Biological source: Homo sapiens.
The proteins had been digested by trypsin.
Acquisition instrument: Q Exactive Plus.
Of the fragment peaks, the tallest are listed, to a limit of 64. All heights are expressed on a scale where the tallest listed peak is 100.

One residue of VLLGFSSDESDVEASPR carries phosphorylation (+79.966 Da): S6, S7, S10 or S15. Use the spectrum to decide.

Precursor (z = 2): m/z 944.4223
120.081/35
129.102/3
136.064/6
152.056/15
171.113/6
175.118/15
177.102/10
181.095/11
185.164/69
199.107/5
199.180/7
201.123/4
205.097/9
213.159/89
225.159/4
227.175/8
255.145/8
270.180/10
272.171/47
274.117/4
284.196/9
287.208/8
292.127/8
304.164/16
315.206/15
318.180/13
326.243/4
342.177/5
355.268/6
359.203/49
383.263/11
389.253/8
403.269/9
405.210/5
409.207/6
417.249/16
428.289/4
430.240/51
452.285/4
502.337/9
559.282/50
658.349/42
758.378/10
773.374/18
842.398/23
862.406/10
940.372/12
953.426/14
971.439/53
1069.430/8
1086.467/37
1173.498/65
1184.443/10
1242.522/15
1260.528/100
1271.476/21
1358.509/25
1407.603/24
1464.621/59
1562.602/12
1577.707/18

S10 accounts for y8 at 940.372 and y10 at 1184.443, which S7 cannot do. y8 at 940.372, y10 at 1184.443 and y11 at 1271.476 can be matched with the modification on S10, but not with it on S6. The observation of y3 at 359.203, y4 at 430.240 and y5 at 559.282 is consistent with S10 and inconsistent with S15. The site is S10: VLLGFSSDES(ph)DVEASPR.

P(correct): 99%
Peak annotations: immonium F = 120.08 | int LG = 171.11 | y1 = 175.12 | int GF-CO = 177.10 | a2 = 185.16 | int LL-CO = 199.18 | int GF = 205.10 | b2 = 213.16 | int LL = 227.18 | y2-NH3 = 255.15 | y2 = 272.17 | int GFS-H2O = 274.12 | int LLG = 284.20 | int GFS = 292.13 | int LGF = 318.18 | b3 = 326.24 | y3-NH3 = 342.18 | a4 = 355.27 | y3 = 359.20 | b4 = 383.26 | int LGFS = 405.21 | y4 = 430.24 | y5 = 559.28 | y6 = 658.35 | y7 = 773.37 | y8-H3PO4 = 842.40 | y8 = 940.37 | y9-H3PO4 = 971.44 | y10-H3PO4 = 1086.47 | y11-H3PO4 = 1173.50 | y10 = 1184.44 | y12-H3PO4 = 1260.53 | y11 = 1271.48 | y12 = 1358.51 | y13-H3PO4 = 1407.60 | y14-H3PO4 = 1464.62 | y14 = 1562.60 | y15-H3PO4 = 1577.71